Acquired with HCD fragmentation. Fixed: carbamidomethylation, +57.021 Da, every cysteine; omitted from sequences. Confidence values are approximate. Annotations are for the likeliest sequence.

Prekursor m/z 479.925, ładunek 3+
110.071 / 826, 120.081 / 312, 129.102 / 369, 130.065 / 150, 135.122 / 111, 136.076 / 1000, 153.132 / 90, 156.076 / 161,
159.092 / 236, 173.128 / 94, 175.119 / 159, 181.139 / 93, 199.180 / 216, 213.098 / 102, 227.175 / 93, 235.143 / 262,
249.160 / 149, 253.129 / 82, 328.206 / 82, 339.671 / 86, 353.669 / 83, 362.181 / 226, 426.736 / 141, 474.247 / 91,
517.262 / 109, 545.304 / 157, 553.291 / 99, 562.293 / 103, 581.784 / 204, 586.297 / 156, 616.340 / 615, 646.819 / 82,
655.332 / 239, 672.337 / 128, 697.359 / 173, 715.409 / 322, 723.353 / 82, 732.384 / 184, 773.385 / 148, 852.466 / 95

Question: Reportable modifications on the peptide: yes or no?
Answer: No, none.

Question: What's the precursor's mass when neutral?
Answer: 1436.753 Da, which is the difference m/z − 1.00728 multiplied by 3.

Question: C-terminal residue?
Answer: Arginine (R)

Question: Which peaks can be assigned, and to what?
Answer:
175.12  y1 +R
545.30  y4 +EQL
616.34  y5 +A
715.41  y6 +V
852.47  y7 +H
426.74  y7^2
562.29  y10^2 +EAA
655.33  y11^2 +W
586.30  b5
723.35  b6 +H
362.18  b6^2
553.29  y10-H2O^2
646.82  y11-NH3^2
353.67  b6-NH3^2
474.25  precursor-NH3^3
110.07  imm(H)
159.09  imm(W)

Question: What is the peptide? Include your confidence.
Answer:
#1 KWEAAHVAEQLR (99%)

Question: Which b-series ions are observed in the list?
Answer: b5 and b6.

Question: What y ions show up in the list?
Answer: y1, y4, y5, y6, y7, y10 and y11.

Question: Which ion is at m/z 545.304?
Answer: Peak m/z 545.304 -> y4: the last 4 residues (EQLR), charge 1+.